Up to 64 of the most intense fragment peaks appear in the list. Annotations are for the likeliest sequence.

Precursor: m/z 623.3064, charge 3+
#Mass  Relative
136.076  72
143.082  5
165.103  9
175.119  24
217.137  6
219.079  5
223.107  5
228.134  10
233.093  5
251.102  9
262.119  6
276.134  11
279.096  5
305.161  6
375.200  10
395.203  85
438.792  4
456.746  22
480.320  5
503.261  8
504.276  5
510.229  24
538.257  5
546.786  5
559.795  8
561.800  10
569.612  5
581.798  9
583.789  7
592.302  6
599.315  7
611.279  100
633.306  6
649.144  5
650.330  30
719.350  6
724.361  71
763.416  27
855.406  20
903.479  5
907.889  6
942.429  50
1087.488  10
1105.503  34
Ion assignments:
- 175.12: y1
- 395.20: y3
- 510.23: y4
- 611.28: y5
- 724.36: y6
- 855.41: y7
- 942.43: y8
- 1105.50: y9
- 276.13: b2
- 503.26: b4
- 650.33: b5
- 763.42: b6
- 1087.49: y9-H2O
- 633.31: b5-NH3
- 219.08: internal-SM
- 223.11: internal-YS-CO
- 228.13: internal-LN
- 233.09: internal-YS-H2O
- 251.10: internal-YS
- 262.12: internal-NF
- 136.08: immonium Y
Likeliest peptide: FQLNFIYSMLTDGYR
Probability: 0.99
Close rivals: none in contention
Mods: none
Elemental formula: C87H126N20O24S
Theoretical neutral mass: 1866.8975 Da
Precursor error: -0.0 ppm
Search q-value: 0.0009
Protein match: Uncharacterized protein (NEMVEDRAFT_v1g236715, A7RX67)
Location: 365-379
Organism: Nematostella vectensis
Peptide ends: one end was not made by the enzyme
Order not shown by the fragments: F1-Q2, L3-N4, G13-Y14

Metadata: The sample comes from Nematostella vectensis. Protease used: trypsin. Data acquired on Q Exactive. Peaks come from MaxQuant's processed lists, in which most multiply charged fragments are given as 1+.